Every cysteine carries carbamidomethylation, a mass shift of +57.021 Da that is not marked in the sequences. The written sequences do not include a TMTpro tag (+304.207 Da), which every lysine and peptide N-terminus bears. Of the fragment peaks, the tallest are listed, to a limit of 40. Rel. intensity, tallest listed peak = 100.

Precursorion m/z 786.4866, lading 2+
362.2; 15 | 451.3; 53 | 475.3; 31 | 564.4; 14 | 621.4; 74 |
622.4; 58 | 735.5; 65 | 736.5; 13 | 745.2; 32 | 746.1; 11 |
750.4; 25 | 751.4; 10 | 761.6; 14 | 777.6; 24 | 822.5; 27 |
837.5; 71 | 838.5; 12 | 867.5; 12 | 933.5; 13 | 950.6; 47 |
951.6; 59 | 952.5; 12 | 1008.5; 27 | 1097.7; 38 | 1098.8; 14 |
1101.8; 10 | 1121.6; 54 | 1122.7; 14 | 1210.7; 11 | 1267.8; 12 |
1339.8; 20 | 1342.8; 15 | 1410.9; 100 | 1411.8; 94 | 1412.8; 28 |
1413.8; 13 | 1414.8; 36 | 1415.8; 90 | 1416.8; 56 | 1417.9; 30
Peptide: GLFLSEGLK
Posterior probability: 99%
PTMs: only the fixed ones
Calculated mass: 1570.9580 Da
Precursor error: +0.4 ppm
Share of listed intensity explained: 53%
Cleavages seen: 8 of 8
Protein match: Alpha-1-antitrypsin (SERPINA1, P01009)
Residues: 141-149
Precursor neutral mass: 1570.959 Da
Specificity: one end was not made by the enzyme
What each peak is:
362.2; 15 b(1)+ | 451.3; 53 y(1)+ | 475.3; 31 b(2)+ | 564.4; 14 y(2)+ | 621.4; 74 y(3)+ |
622.4; 58 unassigned | 735.5; 65 b(4)+ | 736.5; 13 b(4)+ iso1 | 745.2; 32 unassigned | 746.1; 11 unassigned |
750.4; 25 y(4)+ | 751.4; 10 y(4)+ iso1 | 761.6; 14 unassigned | 777.6; 24 p-H2O++ | 822.5; 27 b(5)+ |
837.5; 71 y(5)+ | 838.5; 12 y(5)+ iso1 | 867.5; 12 unassigned | 933.5; 13 b(6)-H2O+ or y(6)-NH3+ | 950.6; 47 y(6)+ |
951.6; 59 b(6)+ | 952.5; 12 b(6)+ iso1 | 1008.5; 27 b(7)+ | 1097.7; 38 y(7)+ | 1098.8; 14 y(7)+ iso1 |
1101.8; 10 unassigned | 1121.6; 54 b(8)+ | 1122.7; 14 b(8)+ iso1 | 1210.7; 11 y(8)+ | 1267.8; 12 unassigned |
1339.8; 20 unassigned | 1342.8; 15 unassigned | 1410.9; 100 unassigned | 1411.8; 94 unassigned | 1412.8; 28 unassigned |
1413.8; 13 unassigned | 1414.8; 36 unassigned | 1415.8; 90 unassigned | 1416.8; 56 unassigned | 1417.9; 30 unassigned

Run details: Sample species: Homo sapiens. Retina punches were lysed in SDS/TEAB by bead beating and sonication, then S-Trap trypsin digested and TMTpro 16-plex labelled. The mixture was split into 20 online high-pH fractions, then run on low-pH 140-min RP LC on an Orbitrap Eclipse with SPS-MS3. Experimental condition: material: retina (macular punch inferior to fovea); mixed in multiplex: post-mortem interval 12 h and 18 h, 7 donors; fraction: high pH fraction 33% acetonitrile. Protease: trypsin. Acquired on Orbitrap Eclipse with CID. Fragment m/z values are accurate only to about 0.5.